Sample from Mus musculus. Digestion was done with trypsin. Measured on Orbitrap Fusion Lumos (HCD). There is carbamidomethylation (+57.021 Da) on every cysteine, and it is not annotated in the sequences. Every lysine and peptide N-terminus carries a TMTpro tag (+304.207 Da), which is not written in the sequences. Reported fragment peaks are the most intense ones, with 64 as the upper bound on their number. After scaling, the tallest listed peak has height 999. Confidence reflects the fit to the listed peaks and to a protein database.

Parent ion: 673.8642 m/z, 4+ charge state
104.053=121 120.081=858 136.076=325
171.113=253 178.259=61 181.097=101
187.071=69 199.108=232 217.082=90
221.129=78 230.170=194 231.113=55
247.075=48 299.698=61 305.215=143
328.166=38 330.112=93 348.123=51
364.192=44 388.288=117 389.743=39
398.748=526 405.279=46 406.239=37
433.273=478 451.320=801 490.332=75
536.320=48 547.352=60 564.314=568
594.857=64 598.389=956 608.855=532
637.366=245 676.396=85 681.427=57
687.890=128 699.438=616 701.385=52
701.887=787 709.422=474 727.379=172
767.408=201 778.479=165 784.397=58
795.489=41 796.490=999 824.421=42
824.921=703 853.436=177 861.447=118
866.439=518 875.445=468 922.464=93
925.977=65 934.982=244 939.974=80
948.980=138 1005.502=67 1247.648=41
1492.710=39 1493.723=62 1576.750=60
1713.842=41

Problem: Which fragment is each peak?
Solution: 451.320 -> y1, 598.389 -> y2, 299.698 -> y2++, 699.438 -> y3, 796.490 -> y4, 398.748 -> y4++, 433.273 -> b1, 564.314 -> b2, 727.379 -> b3, 784.397 -> b4, 608.855 -> b5++, 637.366 -> b6++, 701.887 -> b7++, 767.408 -> b8++, 824.921 -> b9++, 875.445 -> b10++, 948.980 -> b11++, 681.427 -> y3-H2O, 778.479 -> y4-H2O, 389.743 -> y4-H2O++, 866.439 -> b10-H2O++, 939.974 -> b11-H2O++, 405.279 -> a1, 536.320 -> a2, 171.113 -> int(PT-CO), 181.097 -> int(PT-H2O), 187.071 -> int(GE), 199.108 -> int(PT), 217.082 -> int(DT), 247.075 -> int(MD), 330.112 -> int(MDT-H2O), 348.123 -> int(MDT), 490.332 -> int(GK), 547.352 -> int(GKG), 676.396 -> int(GKGE), 104.053 -> imm M, 120.081 -> imm F, 136.076 -> imm Y, 305.215 -> tag ion

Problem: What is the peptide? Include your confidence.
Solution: QMYGKGEMDTFPTFK
Posterior probability: 0.99

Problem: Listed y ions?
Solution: y1, y2, y3 and y4.